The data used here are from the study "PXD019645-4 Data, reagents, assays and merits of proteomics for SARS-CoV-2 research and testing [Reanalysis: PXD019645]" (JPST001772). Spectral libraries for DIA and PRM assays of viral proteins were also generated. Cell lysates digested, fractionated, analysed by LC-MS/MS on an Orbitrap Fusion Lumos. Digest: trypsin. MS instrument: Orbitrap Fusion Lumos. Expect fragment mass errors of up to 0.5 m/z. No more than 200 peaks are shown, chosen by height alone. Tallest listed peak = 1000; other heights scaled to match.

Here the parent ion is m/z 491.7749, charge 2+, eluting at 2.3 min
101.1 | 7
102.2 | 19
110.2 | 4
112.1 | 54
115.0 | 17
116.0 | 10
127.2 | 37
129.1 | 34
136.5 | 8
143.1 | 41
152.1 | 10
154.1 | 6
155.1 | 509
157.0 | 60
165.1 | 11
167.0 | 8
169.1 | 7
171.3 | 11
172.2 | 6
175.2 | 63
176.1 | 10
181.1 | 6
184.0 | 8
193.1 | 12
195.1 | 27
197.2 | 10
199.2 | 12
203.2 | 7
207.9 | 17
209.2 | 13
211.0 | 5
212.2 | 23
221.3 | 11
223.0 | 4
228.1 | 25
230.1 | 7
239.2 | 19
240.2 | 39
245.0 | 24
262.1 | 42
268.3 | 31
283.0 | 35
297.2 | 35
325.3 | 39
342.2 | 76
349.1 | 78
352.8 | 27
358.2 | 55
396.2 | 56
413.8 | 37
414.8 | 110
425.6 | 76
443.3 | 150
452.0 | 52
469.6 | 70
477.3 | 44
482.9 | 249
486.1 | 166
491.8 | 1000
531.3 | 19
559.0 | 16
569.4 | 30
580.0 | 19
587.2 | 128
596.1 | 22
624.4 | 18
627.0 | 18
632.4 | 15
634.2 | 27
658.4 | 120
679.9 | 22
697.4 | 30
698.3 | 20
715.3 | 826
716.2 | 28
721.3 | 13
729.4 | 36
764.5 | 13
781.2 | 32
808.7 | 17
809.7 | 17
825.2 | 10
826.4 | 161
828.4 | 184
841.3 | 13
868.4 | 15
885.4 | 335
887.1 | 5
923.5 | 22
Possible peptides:
#1 RPPTTAPSR - 99%
PTMs: none; Calculated mass: 981.5356 Da; Precursor error: -0.3 ppm; Explained intensity: 13%; Cleavages seen: 6 of 8; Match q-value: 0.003; Measured neutral mass: 981.535 Da; Residues whose order the peaks leave open: P3-T4, T5-A6
Fragment ions: y1 (175.2), y2 (262.1), y5 (531.3), y7 (729.4), y8 (826.4), b6 (624.4), y1-18 (157.0), y3-17 (342.2), a1 (129.1), p-18^2 (482.9)